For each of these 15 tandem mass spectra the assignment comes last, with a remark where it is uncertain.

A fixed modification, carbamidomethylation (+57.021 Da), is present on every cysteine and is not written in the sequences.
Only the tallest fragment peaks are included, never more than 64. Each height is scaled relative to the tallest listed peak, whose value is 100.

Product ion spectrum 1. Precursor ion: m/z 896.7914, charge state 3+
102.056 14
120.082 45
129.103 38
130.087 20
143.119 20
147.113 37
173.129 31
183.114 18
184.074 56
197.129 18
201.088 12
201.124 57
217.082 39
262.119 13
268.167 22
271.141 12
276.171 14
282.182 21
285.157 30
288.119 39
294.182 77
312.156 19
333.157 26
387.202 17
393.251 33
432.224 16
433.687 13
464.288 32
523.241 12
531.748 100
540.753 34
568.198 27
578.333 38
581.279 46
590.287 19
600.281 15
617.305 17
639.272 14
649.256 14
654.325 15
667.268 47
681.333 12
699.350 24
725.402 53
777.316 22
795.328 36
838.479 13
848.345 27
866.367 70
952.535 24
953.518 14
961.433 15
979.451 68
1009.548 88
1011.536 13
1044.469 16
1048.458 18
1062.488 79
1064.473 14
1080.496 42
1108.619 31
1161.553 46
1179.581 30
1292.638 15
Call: EDADHVQAITVLSEAVGNLFNAVFK selected as M+1 (firm, 99%)
Protein: COP9 signalosome complex subunit 2 (csn-2, Q7SI58)
Order not fixed by the main ion series: E1-H5, L12-A15
Assignments: 531.75 -> b10-H2O 2+, 1009.55 -> y9, 1062.49 -> b10-H2O, 294.18 -> y2, 866.37 -> b8, 979.45 -> b9, 201.12 -> int. TV, 725.40 -> y6, 667.27 -> b6, 1161.55 -> b11-H2O, 581.28 -> b11-H2O 2+, 120.08 -> F immonium, 1080.50 -> b10, 217.08 -> a2, 288.12 -> a3, 129.10 -> y1-H2O, 578.33 -> y5, 147.11 -> y1, 795.33 -> b7, 540.75 -> b10 2+, 393.25 -> y3, 464.29 -> y4, 173.13 -> int. TV-CO, 1108.62 -> y10, 285.16 -> int. GNL, 568.20 -> b5, 333.16 -> int. FNA, 952.54 -> y8, 777.32 -> b7-H2O, 130.09 -> y1-NH3, 590.29 -> b11 2+, 183.11 -> int. TV-H2O, 197.13 -> y3 2+, 432.22 -> int. GNLF, 961.43 -> b9-H2O, 102.06 -> a1, 639.27 -> a6, 276.17 -> y2-H2O, 649.26 -> b6-H2O, 433.69 -> b8 2+, 262.12 -> int. FN, 838.48 -> y7, 201.09 -> int. EA, 271.14 -> int. VGN

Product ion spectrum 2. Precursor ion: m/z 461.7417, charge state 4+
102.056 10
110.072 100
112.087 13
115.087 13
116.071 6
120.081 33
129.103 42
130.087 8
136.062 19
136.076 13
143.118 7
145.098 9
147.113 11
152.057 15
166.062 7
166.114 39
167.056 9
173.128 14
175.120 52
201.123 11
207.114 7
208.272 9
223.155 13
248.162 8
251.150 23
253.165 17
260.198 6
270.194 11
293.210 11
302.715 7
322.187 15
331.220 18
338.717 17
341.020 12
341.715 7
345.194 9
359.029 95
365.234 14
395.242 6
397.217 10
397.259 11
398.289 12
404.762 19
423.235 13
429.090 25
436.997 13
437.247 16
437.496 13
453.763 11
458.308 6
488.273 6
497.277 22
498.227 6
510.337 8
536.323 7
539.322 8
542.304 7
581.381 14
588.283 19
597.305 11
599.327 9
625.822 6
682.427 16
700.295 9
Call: LRKPGS[Phospho]MSLSFLDRR selected as M+1 (tentative, 50%) / LRKPGSMS[Phospho]LSFLDRR selected as M+1 (tentative, 45%)
Protein: KH domain-containing protein (NCU05266, Q7S859)
Assignments (first sequence): 175.12 -> y1, 166.11 -> y2 2+, 120.08 -> F immonium, 497.28 -> y8 2+, 331.22 -> y2, 253.17 -> b2-NH3, 437.25 -> parent-H3PO4 4+ isotope, 112.09 -> R-NH3 immonium, 437.50 -> parent-H3PO4 4+ 2nd isotope, 437.00 -> parent-H3PO4 4+, 398.29 -> b3, 270.19 -> b2, 597.31 -> y10-H3PO4 2+, 453.76 -> y7 2+, 397.22 -> y6 2+, 345.19 -> y5-NH3 2+, 542.30 -> y4-NH3, 625.82 -> y11-H3PO4 2+, 488.27 -> y8-H2O 2+

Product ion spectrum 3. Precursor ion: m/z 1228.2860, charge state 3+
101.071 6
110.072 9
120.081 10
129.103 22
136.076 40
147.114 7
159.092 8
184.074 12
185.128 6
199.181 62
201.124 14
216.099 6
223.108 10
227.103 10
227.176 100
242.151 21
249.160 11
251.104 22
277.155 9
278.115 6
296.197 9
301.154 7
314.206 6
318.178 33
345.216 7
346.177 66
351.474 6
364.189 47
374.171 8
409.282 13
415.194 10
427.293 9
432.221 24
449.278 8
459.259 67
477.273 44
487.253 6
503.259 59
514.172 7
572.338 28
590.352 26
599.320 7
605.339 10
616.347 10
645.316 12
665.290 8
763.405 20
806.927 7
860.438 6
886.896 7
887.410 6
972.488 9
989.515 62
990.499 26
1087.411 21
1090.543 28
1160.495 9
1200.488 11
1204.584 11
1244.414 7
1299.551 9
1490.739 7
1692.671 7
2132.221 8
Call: LLISYLQPDLDSHCDFLVALYNTPEFIANNGK selected as M+2 (good, 85%)
Protein: N-acetyltransferase domain-containing protein (NCU04996, Q7RW52)
Order not fixed by the main ion series: I3-S4, L6-Y21, P24-E25, N30-G31
Assignments: 227.18 -> b2, 346.18 -> int. ISY-H2O, 199.18 -> a2, 989.52 -> y9, 503.26 -> y5, 364.19 -> int. ISY, 477.27 -> int. LISY, 136.08 -> Y immonium, 318.18 -> y3, 1090.54 -> y10, 572.34 -> b5-H2O, 590.35 -> b5, 432.22 -> y4, 129.10 -> y1-H2O, 251.10 -> int. SY, 242.15 -> int. LQ, 763.41 -> y7, 201.12 -> int. IS, 409.28 -> b4-H2O, 249.16 -> int. YL-CO, 1204.58 -> y11, 120.08 -> F immonium, 223.11 -> int. SY-CO, 227.10 -> int. PE, 616.35 -> y6, 415.19 -> y4-NH3, 427.29 -> b4, 972.49 -> y9-NH3, 277.16 -> int. YL, 110.07 -> H immonium, 296.20 -> int. LIS-H2O, 374.17 -> int. PEF, 665.29 -> int. PDLDSH, 599.32 -> y6-NH3, 301.15 -> y3-NH3, 147.11 -> y1, 487.25 -> int. PEFI, 314.21 -> int. LIS, 185.13 -> int. AL, 101.07 -> Q immonium, 216.10 -> int. NT, 278.12 -> int. YN

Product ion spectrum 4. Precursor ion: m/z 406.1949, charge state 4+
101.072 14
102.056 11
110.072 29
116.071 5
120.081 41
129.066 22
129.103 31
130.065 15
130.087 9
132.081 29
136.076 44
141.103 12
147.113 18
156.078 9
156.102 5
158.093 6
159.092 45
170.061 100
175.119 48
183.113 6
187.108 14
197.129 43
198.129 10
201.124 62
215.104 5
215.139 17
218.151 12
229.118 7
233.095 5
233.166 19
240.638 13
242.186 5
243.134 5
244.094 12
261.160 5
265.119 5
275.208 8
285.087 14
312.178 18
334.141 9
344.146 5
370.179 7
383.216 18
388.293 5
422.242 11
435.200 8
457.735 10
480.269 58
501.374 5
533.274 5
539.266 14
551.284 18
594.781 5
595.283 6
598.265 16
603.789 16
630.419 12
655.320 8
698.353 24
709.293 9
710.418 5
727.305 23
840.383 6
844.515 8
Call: WDIEYYRDPAHR selected as M+1 (firm, 99%)
Protein: Large ribosomal subunit protein uL15m (mrpl10, Q7SB98)
Order not fixed by the main ion series: W1-I3, Y6-D8
Assignments: 480.27 -> y4, 175.12 -> y1, 159.09 -> W immonium, 136.08 -> Y immonium, 110.07 -> H immonium, 312.18 -> y2, 383.22 -> y3, 598.27 -> int. YYRD, 603.79 -> y9 2+, 539.27 -> y8 2+, 240.64 -> y4 2+, 102.06 -> E immonium, 457.74 -> y7 2+, 435.20 -> int. YRD, 595.28 -> y9-H2O 2+ isotope, 158.09 -> y1-NH3, 594.78 -> y9-H2O 2+

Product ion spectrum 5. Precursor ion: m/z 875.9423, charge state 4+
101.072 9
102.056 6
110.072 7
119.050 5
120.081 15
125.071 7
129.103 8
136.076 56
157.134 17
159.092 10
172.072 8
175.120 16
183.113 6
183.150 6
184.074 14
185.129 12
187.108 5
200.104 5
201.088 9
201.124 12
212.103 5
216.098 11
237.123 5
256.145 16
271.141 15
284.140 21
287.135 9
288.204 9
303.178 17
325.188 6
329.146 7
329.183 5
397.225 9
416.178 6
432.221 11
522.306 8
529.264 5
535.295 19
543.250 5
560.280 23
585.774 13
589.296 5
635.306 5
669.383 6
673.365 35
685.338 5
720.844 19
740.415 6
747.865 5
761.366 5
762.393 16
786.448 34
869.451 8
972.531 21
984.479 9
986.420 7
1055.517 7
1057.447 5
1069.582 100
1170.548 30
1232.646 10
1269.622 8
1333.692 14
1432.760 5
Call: LASLHFAEDADVNGVLSQAEVTYPWLLQEGAR selected as M+1 (good, 90%)
Protein: ATP citrate synthase (NCU06783, V5IN52)
Order not fixed by the main ion series: L1-A2, S3-H5, F6-A7, N13-G14, V15-E20, G30-A31
Assignments: 1069.58 -> y9, 136.08 -> Y immonium, 673.37 -> y6, 786.45 -> y7, 1170.55 -> b11, 560.28 -> y5, 972.53 -> y8, 284.14 -> int. PW, 535.30 -> y9 2+, 720.84 -> b14 2+, 157.13 -> a2, 303.18 -> y3, 256.15 -> int. PW-CO, 175.12 -> y1, 271.14 -> int. VNG, 120.08 -> F immonium, 1333.69 -> y11, 585.77 -> b11 2+, 185.13 -> b2, 201.12 -> int. SL, 216.10 -> int. SQ, 432.22 -> y4, 159.09 -> W immonium, 1232.65 -> y10, 201.09 -> int. AE, 397.23 -> int. PWL, 984.48 -> b9, 101.07 -> Q immonium, 287.14 -> int. SQA, 172.07 -> int. NG, 1269.62 -> b12, 522.31 -> b5, 869.45 -> b8, 1055.52 -> b10, 110.07 -> H immonium, 329.15 -> int. DVN, 416.18 -> int. SQAE, 183.11 -> int. SL-H2O, 740.42 -> b7, 102.06 -> E immonium, 329.18 -> int. LSQ, 1432.76 -> y12, 543.25 -> y5-NH3, 200.10 -> int. QA, 761.37 -> b15-H2O 2+, 635.31 -> b12 2+

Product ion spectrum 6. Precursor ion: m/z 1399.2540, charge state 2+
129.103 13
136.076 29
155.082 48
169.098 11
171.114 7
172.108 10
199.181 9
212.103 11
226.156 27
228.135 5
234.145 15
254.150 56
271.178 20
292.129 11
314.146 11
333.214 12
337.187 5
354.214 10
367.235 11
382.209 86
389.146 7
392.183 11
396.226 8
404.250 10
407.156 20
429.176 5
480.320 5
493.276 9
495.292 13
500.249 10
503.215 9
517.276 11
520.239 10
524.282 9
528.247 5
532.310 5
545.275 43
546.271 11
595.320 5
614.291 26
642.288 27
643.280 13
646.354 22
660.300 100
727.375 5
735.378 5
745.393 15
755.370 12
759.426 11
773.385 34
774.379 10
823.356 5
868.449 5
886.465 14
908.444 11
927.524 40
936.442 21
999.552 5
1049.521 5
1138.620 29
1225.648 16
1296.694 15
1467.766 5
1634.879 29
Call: LLPGVQYDIYPAGIASPNPALNQAVSK selected as M+1 (firm, 99%)
Protein: MIF4G domain-containing protein (NCU07868, U9WGE0)
Order not fixed by the main ion series: L1-V5, Q6-D8, P11-I14, P17-N18, P19-A20, S26-K27
Assignments: 660.30 -> int. PGVQYD, 382.21 -> int. PGVQ, 254.15 -> int. PGV, 545.28 -> int. PGVQY, 927.52 -> y9, 1138.62 -> y11, 1634.88 -> y17, 136.08 -> Y immonium, 646.35 -> y6, 407.16 -> int. QYD, 1225.65 -> y12, 1296.69 -> y13, 234.15 -> y2, 886.47 -> b8, 129.10 -> y1-H2O, 333.21 -> y3, 392.18 -> int. YDI, 314.15 -> int. NQA, 759.43 -> y7, 367.24 -> int. LPGV, 404.25 -> y4, 520.24 -> int. QYDI, 199.18 -> a2, 493.28 -> int. PNPAL, 524.28 -> int. PALNQ, 396.23 -> int. NPAL, 999.55 -> b9, 595.32 -> int. PALNQA, 868.45 -> b8-H2O, 480.32 -> b5, 532.31 -> y5

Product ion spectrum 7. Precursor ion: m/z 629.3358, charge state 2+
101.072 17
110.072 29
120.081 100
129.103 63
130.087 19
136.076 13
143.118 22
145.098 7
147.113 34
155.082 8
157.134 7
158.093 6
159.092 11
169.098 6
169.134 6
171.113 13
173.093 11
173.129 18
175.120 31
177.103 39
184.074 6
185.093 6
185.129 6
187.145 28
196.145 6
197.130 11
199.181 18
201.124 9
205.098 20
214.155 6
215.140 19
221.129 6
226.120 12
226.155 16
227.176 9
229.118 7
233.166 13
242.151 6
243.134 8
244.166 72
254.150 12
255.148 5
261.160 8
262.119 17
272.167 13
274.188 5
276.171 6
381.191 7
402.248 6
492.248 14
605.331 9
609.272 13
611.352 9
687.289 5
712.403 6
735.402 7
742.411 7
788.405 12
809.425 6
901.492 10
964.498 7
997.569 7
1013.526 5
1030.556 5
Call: GFGFLTFKDPK selected as M+1 (firm, 99%)
Protein: Heterogeneous nuclear ribonucleoprotein HRP1 (NCU17030, V5ILZ5)
Order not fixed by the main ion series: G1-F2, F4-L5, T6-D9
Assignments: 120.08 -> F immonium, 244.17 -> y2, 129.10 -> y1-H2O, 177.10 -> a2, 147.11 -> y1, 205.10 -> b2, 130.09 -> y1-NH3, 262.12 -> b3, 226.16 -> y2-H2O, 492.25 -> int. TFKD, 735.40 -> y6

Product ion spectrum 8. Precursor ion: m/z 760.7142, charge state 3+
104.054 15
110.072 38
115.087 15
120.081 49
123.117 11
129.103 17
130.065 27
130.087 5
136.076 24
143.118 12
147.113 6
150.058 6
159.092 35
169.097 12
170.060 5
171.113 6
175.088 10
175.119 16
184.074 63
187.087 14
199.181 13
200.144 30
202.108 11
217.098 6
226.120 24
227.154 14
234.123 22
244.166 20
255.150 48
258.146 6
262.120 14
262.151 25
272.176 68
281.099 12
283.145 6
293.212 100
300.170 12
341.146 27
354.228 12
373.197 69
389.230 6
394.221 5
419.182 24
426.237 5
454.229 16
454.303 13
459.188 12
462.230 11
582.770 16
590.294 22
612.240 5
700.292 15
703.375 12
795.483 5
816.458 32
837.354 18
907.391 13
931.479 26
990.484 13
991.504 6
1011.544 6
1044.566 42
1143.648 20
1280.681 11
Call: WLPQDLMDHVLDLIQAESR selected as M+1 (fair, 70%) / WLPQ[Deamidated]DLMDHVLDLIQAESR (speculative, 15%)
Protein: RNA helicase (NCU05802, Q7S5P1)
Assignments (first sequence): 272.18 -> a2, 1044.57 -> y9, 110.07 -> H immonium, 159.09 -> W immonium, 816.46 -> y7, 341.15 -> int. PQD, 931.48 -> y8, 262.15 -> y2, 590.29 -> y5, 1143.65 -> y10, 175.12 -> y1, 454.23 -> int. LPQD, 104.05 -> M immonium, 700.29 -> int. PQDLMD, 990.48 -> y17 2+, 300.17 -> b2, 703.38 -> y6, 1280.68 -> y11, 462.23 -> y4

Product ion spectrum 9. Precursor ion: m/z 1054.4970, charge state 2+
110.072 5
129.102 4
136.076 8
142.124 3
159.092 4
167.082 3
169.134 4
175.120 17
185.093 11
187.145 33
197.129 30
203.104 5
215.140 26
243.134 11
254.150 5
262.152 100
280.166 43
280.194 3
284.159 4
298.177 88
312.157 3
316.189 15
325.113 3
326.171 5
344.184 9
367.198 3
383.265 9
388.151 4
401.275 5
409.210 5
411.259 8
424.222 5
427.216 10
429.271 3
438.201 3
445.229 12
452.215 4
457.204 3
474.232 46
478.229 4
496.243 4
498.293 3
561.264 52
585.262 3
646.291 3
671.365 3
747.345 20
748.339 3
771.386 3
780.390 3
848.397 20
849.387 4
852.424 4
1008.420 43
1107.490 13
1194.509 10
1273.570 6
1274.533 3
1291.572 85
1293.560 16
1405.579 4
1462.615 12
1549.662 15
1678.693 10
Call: ITTIESGNPSVCTWSPDSR selected as M+1 (firm, 99%)
Protein: Eukaryotic translation initiation factor 2A (NCU06099, Q7S5I8)
Order not fixed by the main ion series: I1-T2, G7-N8, P16-D17
Assignments: 262.15 -> y2, 298.18 -> b3-H2O, 1291.57 -> y11, 561.26 -> y5, 474.23 -> y4, 1008.42 -> y8, 187.15 -> a2, 197.13 -> b2-H2O, 215.14 -> b2, 848.40 -> y7, 747.35 -> y6, 175.12 -> y1, 1549.66 -> y14, 316.19 -> b3, 1107.49 -> y9, 445.23 -> int. TTIE, 1462.62 -> y13, 243.13 -> int. IE, 185.09 -> int. PS, 1194.51 -> y10, 1678.69 -> y15, 344.18 -> int. TIE, 411.26 -> b4-H2O, 1273.57 -> y11-H2O, 401.28 -> a4, 203.10 -> int. TT, 326.17 -> int. TIE-H2O, 284.16 -> int. PSV, 159.09 -> W immonium, 457.20 -> y4-NH3, 1274.53 -> y11-NH3, 429.27 -> b4, 167.08 -> int. PS-H2O, 646.29 -> y11 2+

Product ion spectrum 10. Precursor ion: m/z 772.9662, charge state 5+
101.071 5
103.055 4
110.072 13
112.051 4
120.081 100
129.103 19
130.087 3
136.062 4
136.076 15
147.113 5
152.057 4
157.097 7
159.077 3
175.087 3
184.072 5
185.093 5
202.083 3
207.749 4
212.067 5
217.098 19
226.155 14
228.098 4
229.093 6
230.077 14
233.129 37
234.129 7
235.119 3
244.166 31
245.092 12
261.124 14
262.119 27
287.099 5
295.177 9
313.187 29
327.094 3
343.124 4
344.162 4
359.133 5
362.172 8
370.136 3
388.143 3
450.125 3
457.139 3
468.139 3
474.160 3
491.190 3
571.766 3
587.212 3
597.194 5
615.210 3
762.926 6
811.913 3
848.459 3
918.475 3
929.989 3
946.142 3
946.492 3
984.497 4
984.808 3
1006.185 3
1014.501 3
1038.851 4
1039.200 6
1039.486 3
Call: FNNDGTPYTAQSTHQQLYGNPHAFRPPPPSKS[Phospho]PK selected as M+1 (good, 85%)
Protein: CUE domain-containing protein (NCU11427, A7UXH9)
Order not fixed by the main ion series: F1-N2, N3-D4, G5-P7, T9-N20, P21-R25, P29-S32
Assignments: 120.08 -> F immonium, 244.17 -> y2, 313.19 -> y3-H3PO4, 262.12 -> b2, 129.10 -> y1-H2O, 136.08 -> Y immonium, 226.16 -> y2-H2O, 261.12 -> y4-H2O 2+, 230.08 -> int. ND, 110.07 -> H immonium, 245.09 -> b2-NH3, 362.17 -> y6 2+, 157.10 -> y3-H3PO4 2+, 229.09 -> int. NN, 762.93 -> y14-H3PO4 2+, 185.09 -> int. PS, 287.10 -> int. NDG, 147.11 -> y1, 101.07 -> Q immonium, 359.13 -> b3-NH3, 1038.85 -> y27 3+, 984.50 -> y26 3+, 235.12 -> int. PH, 474.16 -> b4-NH3, 1014.50 -> y9, 929.99 -> y17-H3PO4 2+, 491.19 -> b4, 202.08 -> int. ND-CO, 848.46 -> y16-H3PO4 2+, 159.08 -> int. GT, 130.09 -> y1-NH3, 811.91 -> y14 2+

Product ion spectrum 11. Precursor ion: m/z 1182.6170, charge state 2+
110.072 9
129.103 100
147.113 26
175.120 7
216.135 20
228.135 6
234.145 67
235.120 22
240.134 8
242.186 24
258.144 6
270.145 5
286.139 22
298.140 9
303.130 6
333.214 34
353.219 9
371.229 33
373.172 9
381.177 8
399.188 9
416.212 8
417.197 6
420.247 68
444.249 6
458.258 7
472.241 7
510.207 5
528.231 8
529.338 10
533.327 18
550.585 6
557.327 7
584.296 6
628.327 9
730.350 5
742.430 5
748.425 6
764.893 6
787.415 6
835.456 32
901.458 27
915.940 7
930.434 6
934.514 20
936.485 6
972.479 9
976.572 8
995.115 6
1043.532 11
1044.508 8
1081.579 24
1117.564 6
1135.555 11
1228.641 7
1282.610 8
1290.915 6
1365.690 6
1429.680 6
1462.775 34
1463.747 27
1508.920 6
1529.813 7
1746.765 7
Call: LKESVTENPHFFVSTNLSVSK selected as M+1 (firm, 99%)
Protein: Dihydrolipoyllysine-residue acetyltransferase component of pyruvate dehydrogenase complex, mitochondrial (mrp-3, P20285)
Order not fixed by the main ion series: L1-K2, T6-E7, T15-N16
Assignments: 129.10 -> y1-H2O, 420.25 -> y4, 234.15 -> y2, 333.21 -> y3, 1462.78 -> y13, 371.23 -> b3, 835.46 -> y8, 901.46 -> b8, 147.11 -> y1, 1081.58 -> y10, 242.19 -> b2, 235.12 -> int. PH, 216.14 -> y2-H2O, 934.51 -> y9, 533.33 -> y5, 1135.56 -> b10, 353.22 -> b3-H2O, 972.48 -> b17 2+, 110.07 -> H immonium, 240.13 -> int. KE-H2O, 416.21 -> int. STNL, 458.26 -> b4, 1228.64 -> y11, 915.94 -> b16 2+, 557.33 -> b5, 1365.69 -> y12, 228.14 -> int. NL, 1117.56 -> b10-H2O, 748.43 -> y7, 764.89 -> b13 2+, 787.42 -> b7, 258.14 -> int. KE, 303.13 -> int. STN, 417.20 -> int. ESVT

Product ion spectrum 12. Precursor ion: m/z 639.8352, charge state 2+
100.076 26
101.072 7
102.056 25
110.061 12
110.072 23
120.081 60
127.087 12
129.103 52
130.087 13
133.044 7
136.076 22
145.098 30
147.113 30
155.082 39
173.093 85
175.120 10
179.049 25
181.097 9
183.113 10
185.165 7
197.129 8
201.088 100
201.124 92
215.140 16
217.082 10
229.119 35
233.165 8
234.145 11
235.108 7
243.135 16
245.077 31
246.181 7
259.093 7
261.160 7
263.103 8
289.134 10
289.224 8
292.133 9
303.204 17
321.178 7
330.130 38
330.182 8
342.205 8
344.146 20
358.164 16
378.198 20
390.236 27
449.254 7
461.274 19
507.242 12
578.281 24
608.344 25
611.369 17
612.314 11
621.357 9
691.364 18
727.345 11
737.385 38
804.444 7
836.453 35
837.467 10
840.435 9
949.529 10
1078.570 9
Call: AEELVEFASGVK (firm, 99%)
Protein: ATP synthase subunit alpha, mitochondrial (atp-1, P37211)
Peptide ends: one end was not made by the enzyme
Order not fixed by the main ion series: A1-E2
Assignments: 201.09 -> b2, 173.09 -> a2, 120.08 -> F immonium, 129.10 -> y1-H2O, 330.13 -> b3, 737.39 -> y7, 836.45 -> y8, 147.11 -> y1, 390.24 -> y4, 608.34 -> y6, 102.06 -> E immonium, 461.27 -> y5, 303.20 -> y3, 130.09 -> y1-NH3, 949.53 -> y9, 1078.57 -> y10, 342.21 -> int. ELV, 246.18 -> y2

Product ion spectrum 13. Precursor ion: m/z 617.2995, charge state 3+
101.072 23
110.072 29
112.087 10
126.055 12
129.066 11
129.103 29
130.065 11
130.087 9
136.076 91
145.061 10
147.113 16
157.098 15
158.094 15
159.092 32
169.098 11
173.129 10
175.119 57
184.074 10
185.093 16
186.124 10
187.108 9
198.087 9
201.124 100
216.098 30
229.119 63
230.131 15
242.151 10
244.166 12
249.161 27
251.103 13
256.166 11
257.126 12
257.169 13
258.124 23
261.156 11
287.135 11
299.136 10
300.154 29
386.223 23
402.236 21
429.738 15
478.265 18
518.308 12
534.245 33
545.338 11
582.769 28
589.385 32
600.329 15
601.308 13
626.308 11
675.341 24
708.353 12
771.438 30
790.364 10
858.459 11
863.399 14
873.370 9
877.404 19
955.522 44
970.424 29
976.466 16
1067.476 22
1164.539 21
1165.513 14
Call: DLAASGAVPPPSCPMHNK selected as M+1 (firm, 99%)
Protein: Holocytochrome-c synthase (cyt-2, P14187)
Order not fixed by the main ion series: D1-L2, A4-V8, S12-C13, P14-H16
Assignments: 201.12 -> a2, 229.12 -> b2, 534.25 -> y9 2+, 216.10 -> int. ASG, 110.07 -> H immonium, 970.42 -> y8, 129.10 -> y1-H2O, 300.15 -> b3, 582.77 -> y10 2+, 1067.48 -> y9, 1164.54 -> y10, 147.11 -> y1, 626.31 -> y5, 287.14 -> int. AASG, 261.16 -> y2, 256.17 -> int. LAA, 198.09 -> int. ASG-H2O, 873.37 -> y7, 130.09 -> y1-NH3

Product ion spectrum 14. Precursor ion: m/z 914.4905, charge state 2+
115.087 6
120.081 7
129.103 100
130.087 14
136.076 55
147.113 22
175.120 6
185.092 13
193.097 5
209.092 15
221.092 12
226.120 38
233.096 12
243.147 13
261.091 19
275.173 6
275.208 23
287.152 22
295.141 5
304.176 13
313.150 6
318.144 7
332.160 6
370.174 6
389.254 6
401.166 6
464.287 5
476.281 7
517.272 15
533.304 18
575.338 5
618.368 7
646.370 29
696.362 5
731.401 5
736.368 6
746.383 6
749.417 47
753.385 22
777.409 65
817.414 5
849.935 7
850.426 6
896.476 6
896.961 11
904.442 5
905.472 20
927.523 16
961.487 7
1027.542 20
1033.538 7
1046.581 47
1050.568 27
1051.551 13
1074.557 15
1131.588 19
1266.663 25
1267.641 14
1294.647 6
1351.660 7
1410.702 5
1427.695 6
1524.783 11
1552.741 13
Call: FRGTLAMPSIGYGSNKK selected as M+1 (firm, 99%)
Protein: Large ribosomal subunit protein eL32 (crp-63, Q7RXY1)
Order not fixed by the main ion series: F1-R2, G3-L5, P8-S9
Assignments: 129.10 -> y1-H2O, 777.41 -> b7, 136.08 -> Y immonium, 1046.58 -> a10, 646.37 -> b6, 1050.57 -> y10, 1266.66 -> a12, 275.21 -> y2, 147.11 -> y1, 287.15 -> b2-NH3, 753.39 -> y7, 905.47 -> parent-NH3 2+, 1131.59 -> b11, 533.30 -> y5, 1074.56 -> b10, 517.27 -> y10-NH3 2+, 130.09 -> y1-NH3, 1552.74 -> b15, 304.18 -> b2, 185.09 -> int. PS, 221.09 -> int. GY, 618.37 -> a6, 120.08 -> F immonium, 476.28 -> y4, 961.49 -> b9, 1033.54 -> y10-NH3, 1351.66 -> b13, 736.37 -> y7-NH3, 1294.65 -> b12, 389.25 -> y3, 696.36 -> y6, 575.34 -> b5, 193.10 -> int. GY-CO

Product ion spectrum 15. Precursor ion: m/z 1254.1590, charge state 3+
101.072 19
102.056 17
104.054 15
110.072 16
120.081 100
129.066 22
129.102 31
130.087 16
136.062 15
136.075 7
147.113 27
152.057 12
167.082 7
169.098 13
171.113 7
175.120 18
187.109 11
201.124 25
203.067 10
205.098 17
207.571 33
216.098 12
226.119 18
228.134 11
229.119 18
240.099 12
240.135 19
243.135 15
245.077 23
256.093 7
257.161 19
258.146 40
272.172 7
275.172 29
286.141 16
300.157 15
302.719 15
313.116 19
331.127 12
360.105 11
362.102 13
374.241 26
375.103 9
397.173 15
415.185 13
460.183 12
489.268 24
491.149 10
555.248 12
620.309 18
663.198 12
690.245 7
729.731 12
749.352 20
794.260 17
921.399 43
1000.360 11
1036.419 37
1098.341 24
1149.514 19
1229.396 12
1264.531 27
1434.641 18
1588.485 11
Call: QPS[Phospho]PDHDEEMDDEFGASDLEGLDIDGDEMDVQK selected as M+2 (good, 90%)
Protein: Nucleolar protein 2 (NCU02511, Q7SHV1)
Order not fixed by the main ion series: Q1-P2, S3-E20, G21-L22, G26-D27
Assignments: 120.08 -> F immonium, 921.40 -> y8, 258.15 -> y2-NH3, 1036.42 -> y9, 129.10 -> y1-H2O, 275.17 -> y2, 147.11 -> y1, 1264.53 -> y11, 374.24 -> y3, 201.12 -> int. DL-CO, 1098.34 -> b9-NH3, 489.27 -> y4, 245.08 -> int. DE, 129.07 -> int. GA, 749.35 -> y6, 257.16 -> y2-H2O, 1149.51 -> y10, 101.07 -> a1, 226.12 -> b2, 1434.64 -> y13, 620.31 -> y5, 229.12 -> int. DL, 205.10 -> int. FG, 794.26 -> b13-H2O 2+, 102.06 -> E immonium, 110.07 -> H immonium, 130.09 -> y1-NH3, 286.14 -> int. GLD, 300.16 -> int. LEG, 104.05 -> M immonium, 243.14 -> int. LE, 415.19 -> int. DLEG, 362.10 -> int. MDD, 729.73 -> b12-H2O 2+, 331.13 -> int. GASD, 216.10 -> int. GAS, 360.11 -> int. DDE, 1588.49 -> b13-NH3, 228.13 -> int. VQ, 491.15 -> int. EMDD, 203.07 -> int. SD, 375.10 -> b3-H2O, 171.11 -> int. GL

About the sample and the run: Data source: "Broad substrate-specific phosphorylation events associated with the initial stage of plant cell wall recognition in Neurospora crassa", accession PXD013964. The sample is from Neurospora crassa. Digest: trypsin. Spectrometer: Q Exactive.